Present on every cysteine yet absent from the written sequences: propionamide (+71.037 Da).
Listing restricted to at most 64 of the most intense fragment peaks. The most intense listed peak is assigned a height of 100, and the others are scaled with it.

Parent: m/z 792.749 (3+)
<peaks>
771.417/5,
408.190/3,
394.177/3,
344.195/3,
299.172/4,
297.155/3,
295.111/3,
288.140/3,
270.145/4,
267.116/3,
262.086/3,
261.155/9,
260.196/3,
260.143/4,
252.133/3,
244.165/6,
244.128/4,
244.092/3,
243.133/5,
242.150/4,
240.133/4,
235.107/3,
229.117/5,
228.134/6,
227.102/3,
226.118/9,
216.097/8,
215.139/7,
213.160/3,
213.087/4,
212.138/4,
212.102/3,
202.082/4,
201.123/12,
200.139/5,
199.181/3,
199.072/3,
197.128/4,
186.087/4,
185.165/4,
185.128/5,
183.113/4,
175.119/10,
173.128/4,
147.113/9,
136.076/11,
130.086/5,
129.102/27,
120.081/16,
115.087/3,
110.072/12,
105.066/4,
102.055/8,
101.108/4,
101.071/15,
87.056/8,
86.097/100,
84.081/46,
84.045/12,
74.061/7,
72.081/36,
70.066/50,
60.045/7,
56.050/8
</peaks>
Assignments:
147.113  y1 +K
74.061  y1^2
261.155  y2 +N
408.190  y3 +M[+15.9949]
129.102  y1-H2O
130.086  y1-NH3
244.128  y2-NH3
344.195  y3-CH4SO
297.155  b3-NH3
101.108  a1
771.417  prec-CH4SO^3
299.172  int GQL
60.045  Imm-S
70.066  Imm-P
84.045  Imm-E-H2O
84.081  Imm-K-NH3
86.097  Imm-L/I
87.056  Imm-N
101.071  Imm-Q
102.055  Imm-E
120.081  Imm-F
Sequence: KGQLNADEISLRPAQSFLM[+15.9949]NK
Confidence: 60%
Precursor neutral mass: 2375.225 Da

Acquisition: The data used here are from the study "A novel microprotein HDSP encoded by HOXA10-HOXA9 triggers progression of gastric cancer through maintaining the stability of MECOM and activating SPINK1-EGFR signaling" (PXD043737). Origin (species): Homo sapiens. Digestion enzyme: trypsin. The peptide ions were fragmented by HCD; the mass spectrometer was Q Exactive HF.